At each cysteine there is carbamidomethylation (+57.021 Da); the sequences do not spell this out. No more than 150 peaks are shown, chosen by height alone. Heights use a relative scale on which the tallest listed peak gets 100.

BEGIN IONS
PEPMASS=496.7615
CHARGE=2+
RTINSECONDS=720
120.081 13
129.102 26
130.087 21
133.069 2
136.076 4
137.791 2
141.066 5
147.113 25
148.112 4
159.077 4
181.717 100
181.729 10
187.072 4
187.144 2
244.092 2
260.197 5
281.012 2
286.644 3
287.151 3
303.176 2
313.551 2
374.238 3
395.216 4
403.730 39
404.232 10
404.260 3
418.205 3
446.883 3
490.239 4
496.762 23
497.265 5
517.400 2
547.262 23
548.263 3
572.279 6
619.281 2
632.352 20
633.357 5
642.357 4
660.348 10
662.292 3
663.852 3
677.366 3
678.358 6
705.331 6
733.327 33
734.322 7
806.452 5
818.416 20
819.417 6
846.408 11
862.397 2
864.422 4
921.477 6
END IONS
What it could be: none found
Measured neutral mass: 991.508 Da

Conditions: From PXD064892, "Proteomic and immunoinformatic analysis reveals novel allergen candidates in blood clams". For digestion, trypsin was used. Instrument of acquisition: Orbitrap Exploris 240.